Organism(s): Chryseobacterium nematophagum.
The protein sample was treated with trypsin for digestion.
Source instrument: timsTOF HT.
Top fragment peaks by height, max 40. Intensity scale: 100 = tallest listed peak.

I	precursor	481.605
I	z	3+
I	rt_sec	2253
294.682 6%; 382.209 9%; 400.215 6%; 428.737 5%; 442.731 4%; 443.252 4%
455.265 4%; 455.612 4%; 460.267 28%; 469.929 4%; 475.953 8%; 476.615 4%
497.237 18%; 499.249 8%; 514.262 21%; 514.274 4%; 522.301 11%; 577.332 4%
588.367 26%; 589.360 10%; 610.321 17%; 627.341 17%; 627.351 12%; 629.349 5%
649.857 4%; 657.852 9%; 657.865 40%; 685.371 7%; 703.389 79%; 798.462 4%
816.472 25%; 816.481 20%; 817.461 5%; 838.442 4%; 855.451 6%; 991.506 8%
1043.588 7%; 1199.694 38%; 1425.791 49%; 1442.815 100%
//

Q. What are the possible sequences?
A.
#1 KDGVNLLDKWVR: 99%

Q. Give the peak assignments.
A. 294.68 -> y4++ | 382.21 -> b4-H2O | 400.22 -> b4 | 460.27 -> y3 | 497.24 -> b5-NH3 | 514.26 -> b5 | 522.30 -> y8++ | 588.37 -> y4 | 610.32 -> b6-NH3 | 627.34 -> b6 | 657.87 -> y11++ | 685.37 -> y5-H2O | 703.39 -> y5 | 798.46 -> y6-H2O | 816.47 -> y6 | 838.44 -> b8-NH3 | 855.45 -> b8 | 1043.59 -> y8 | 1199.69 -> y10 | 1442.82 -> prec

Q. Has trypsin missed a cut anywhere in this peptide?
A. Yes; the enzyme missed 2, after K1 and K9.

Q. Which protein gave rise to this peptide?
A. MvdD family ATP-grasp ribosomal peptide maturase (D1631_08100, A0A3M7TF20), residues 244 to 255; the same sequence is also encoded elsewhere (other genes: 1).

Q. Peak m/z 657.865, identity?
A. The m/z 657.865 peak is y11++, meaning the last 11 residues (DGVNLLDKWVR), charge 2+.